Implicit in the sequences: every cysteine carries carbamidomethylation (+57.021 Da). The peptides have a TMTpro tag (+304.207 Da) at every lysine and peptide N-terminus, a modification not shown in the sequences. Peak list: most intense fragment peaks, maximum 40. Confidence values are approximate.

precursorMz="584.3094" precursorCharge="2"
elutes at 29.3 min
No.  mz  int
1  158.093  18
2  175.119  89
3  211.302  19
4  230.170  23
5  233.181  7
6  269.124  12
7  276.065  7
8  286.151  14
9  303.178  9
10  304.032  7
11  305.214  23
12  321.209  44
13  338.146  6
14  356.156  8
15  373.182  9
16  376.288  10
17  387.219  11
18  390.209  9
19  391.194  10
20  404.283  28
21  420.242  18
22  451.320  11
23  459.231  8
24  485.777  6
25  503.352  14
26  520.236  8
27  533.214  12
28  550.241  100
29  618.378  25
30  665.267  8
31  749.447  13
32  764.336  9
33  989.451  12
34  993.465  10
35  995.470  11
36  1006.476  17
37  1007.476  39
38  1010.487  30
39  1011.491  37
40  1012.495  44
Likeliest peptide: VVDCSQR, confident, 99%
Modified residues: only the fixed ones
Chemical formula: C41[13C]7H83N13[15N]2O16S
Calculated mass: 1166.6038 Da
Error: +0.3 ppm
Intensity explained: 48%
Bond coverage: 6 of 6
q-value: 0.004
Residues the ladder does not order: none
Peak annotations: 158.093 (y1-NH3); 175.119 (y1); 276.065 (DC internal); 286.151 (y2-NH3); 303.178 (y2); 305.214 (whole tag); 373.182 (y3-NH3); 376.288 (a1); 390.209 (y3); 404.283 (b1); 503.352 (b2); 533.214 (y4-NH3); 550.241 (y4); 618.378 (b3); 665.267 (y5); 764.336 (y6)

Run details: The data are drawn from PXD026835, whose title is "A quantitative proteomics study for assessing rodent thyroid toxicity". In terms of species, the sample is from Rattus norvegicus. Male Wistar rats were fed the direct thyroid toxicant propylthiouracil or the indirect toxicant phenytoin at two doses for 2 or 4 weeks, or 4 weeks plus 2 weeks recovery, with vehicle-diet controls, to study thyroid toxicity by multi-omics. Liver and thyroid proteomes were measured in TMTpro 16-plex mixes, each combining treatment groups, controls and a pooled reference. The runs here are the two fractions of one liver TMT mix. Conditions of this sample: strain: Wistar (RjHan:WI), male; material: liver; fraction: 1. The peptides come from proteins digested with trypsin. Peptides were fragmented with HCD and the spectra were recorded on Q Exactive HF.